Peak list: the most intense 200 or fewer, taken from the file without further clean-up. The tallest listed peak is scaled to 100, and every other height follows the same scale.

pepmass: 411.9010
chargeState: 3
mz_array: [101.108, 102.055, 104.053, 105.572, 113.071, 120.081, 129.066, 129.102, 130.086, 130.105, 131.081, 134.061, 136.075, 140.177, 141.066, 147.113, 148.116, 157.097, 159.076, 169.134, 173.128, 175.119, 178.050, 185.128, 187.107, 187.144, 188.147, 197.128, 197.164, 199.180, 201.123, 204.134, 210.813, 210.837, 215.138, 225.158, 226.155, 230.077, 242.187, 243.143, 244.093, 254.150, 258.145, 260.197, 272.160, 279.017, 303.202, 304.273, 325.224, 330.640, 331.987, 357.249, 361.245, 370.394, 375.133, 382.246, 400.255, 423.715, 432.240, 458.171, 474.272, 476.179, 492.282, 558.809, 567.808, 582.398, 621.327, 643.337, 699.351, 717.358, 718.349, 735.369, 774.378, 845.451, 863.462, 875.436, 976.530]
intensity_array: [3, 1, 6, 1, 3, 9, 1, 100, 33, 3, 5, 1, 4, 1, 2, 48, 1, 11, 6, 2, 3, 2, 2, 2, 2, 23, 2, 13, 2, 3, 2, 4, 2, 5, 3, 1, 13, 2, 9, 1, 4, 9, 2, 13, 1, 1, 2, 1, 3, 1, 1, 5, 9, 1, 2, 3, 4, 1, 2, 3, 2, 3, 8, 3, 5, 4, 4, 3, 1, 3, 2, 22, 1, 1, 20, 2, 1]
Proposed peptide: VGTLKNEMTLK
ID confidence: 0.99
Modified residues: none; Calculated monoisotopic mass: 1232.6799 Da; Precursor mass error: +1.1 ppm; Backbone bonds with an ion: 10 of 10; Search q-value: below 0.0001; Organism: Bacillus subtilis; Neutral mass: 1232.681 Da; Residues the ladder does not order: none
Peaks accounted for: immonium K (101.108); immonium E (102.055); immonium M (104.053); a_2 (129.102); y_1-17 (130.086); a_2 isotope (130.105); internal GT-28 (131.081); internal GT-18 (141.066); y_1 (147.113); y_1 isotope (148.116); b_2 (157.097); internal GT (159.076); internal TL-28 (187.144); internal TL-28 isotope (188.147); internal TL-18 (197.128); internal TL (215.138); y_2-18 (242.187); internal KN (243.143); internal NE (244.093); internal GTL-18 (254.150); b_3 (258.145); y_2 (260.197); internal GTL (272.160); y_3 (361.245); internal NEM (375.133); internal GTLK (400.255); y_7^2+ (432.240); y_4-18 (474.272); internal NEMT (476.179); y_4 (492.282); y_10-18^2+ (558.809); y_10^2+ (567.808); y_5 (621.327); y_6-18 (717.358); y_6-17 (718.349); y_6 (735.369); y_7-18 (845.451); y_7 (863.462)

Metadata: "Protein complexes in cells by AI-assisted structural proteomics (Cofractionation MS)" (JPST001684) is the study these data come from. Material from Bacillus subtilis subsp. subtilis str. 168 was analysed. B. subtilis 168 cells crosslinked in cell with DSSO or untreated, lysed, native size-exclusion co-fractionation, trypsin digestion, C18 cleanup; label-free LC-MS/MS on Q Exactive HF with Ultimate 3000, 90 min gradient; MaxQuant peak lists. The proteins had been digested by trypsin.